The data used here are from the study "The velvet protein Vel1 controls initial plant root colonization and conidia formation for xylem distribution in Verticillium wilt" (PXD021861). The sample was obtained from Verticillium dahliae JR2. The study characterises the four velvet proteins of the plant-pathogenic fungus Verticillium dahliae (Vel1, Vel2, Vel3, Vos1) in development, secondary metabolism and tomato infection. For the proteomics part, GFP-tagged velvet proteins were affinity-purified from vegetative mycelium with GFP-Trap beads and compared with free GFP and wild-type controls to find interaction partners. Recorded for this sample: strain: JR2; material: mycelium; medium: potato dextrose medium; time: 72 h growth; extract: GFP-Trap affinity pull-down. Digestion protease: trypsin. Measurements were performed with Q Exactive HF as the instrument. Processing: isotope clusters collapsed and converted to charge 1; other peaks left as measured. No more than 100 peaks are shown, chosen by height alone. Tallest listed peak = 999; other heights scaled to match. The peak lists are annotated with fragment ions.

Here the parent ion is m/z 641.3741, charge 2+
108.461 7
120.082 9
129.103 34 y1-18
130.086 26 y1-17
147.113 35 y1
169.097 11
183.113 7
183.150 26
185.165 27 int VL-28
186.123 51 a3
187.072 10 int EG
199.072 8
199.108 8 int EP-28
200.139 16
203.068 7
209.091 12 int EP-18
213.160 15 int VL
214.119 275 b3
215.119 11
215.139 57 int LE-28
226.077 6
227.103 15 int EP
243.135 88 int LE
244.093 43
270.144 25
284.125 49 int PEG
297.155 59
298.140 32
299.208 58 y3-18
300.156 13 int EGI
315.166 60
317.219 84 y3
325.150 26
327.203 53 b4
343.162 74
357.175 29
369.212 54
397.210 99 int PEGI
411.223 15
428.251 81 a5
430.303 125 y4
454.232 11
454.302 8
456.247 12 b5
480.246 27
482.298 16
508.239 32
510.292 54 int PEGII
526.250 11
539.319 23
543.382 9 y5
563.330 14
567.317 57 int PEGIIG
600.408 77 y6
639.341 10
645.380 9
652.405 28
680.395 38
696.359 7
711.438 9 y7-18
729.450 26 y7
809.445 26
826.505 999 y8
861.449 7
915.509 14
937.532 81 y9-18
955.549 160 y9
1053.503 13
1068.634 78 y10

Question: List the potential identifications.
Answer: GGVLEPEGIIGIK
Estimated confidence: 99%
Also possible: none in contention

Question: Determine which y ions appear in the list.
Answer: y1, y3, y4, y5, y6, y7, y8, y9 and y10.